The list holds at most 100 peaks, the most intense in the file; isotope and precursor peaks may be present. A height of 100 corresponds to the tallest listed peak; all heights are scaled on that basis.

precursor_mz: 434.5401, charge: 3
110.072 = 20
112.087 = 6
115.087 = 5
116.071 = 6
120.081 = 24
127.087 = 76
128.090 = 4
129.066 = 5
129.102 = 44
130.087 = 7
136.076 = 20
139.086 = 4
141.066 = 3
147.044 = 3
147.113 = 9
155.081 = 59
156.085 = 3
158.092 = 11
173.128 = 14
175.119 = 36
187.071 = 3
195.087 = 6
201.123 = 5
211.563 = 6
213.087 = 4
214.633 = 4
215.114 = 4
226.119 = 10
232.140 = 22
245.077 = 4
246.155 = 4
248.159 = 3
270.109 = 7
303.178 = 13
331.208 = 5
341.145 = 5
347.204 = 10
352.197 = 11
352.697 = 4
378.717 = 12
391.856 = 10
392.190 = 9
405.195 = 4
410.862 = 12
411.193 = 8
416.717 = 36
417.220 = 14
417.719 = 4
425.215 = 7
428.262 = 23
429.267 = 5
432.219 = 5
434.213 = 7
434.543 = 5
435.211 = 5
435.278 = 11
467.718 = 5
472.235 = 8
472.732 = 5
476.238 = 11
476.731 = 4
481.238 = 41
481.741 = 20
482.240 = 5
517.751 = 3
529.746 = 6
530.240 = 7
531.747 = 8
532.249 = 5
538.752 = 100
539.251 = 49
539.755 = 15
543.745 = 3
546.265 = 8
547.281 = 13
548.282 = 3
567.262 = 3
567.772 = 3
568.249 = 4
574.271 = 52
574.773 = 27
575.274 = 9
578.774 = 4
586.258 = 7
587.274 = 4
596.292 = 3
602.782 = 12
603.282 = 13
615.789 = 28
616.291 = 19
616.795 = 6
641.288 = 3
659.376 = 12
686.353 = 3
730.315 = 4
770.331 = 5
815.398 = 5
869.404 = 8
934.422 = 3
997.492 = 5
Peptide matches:
1. [Delta:H(2)C(2)]-AGADEERAETAR, probable
Precursor error: -1.8 ppm; Share of listed intensity explained: 57%; Cleavages seen: 10 of 11; Species: Homo sapiens; Order not shown by the fragments: A8-E9
Ions assigned: imm(R-NH3) = 112.087 | a2 = 127.087 | a2+i = 128.090 | internal-GA = 129.066 | b2 = 155.081 | b2+i = 156.085 | y1-NH3 = 158.092 | y1 = 175.119 | internal-AD = 187.071 | b3 = 226.119 | internal-DE = 245.077 | y2 = 246.155 | b4 = 341.145 | y3 = 347.204 | y6^2 = 352.197 | y6^2+i = 352.697 | y7^2 = 416.717 | y7^2+i = 417.220 | y7^2+2i = 417.719 | precursor^3 = 434.543 | y8-H2O^2 = 472.235 | y8^2 = 481.238 | y8^2+i = 481.741 | y8^2+2i = 482.240 | y9-H2O^2 = 529.746 | y9-NH3^2 = 530.240 | y9^2 = 538.752 | y9^2+i = 539.251 | y9^2+2i = 539.755 | y5 = 547.281 | y5+i = 548.282 | y10^2 = 574.271 | y10^2+i = 574.773 | y10^2+2i = 575.274 | y11^2 = 602.782 | y11^2+i = 603.282 | y6-NH3 = 686.353 | y7-NH3 = 815.398

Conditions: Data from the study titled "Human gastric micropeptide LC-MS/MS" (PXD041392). The sample was sourced from Homo sapiens. Conditions of this sample: extract: 3-10 kDa ultrafiltration fraction. Peptides were generated by digestion with trypsin. Acquisition: HCD on Orbitrap Fusion Lumos.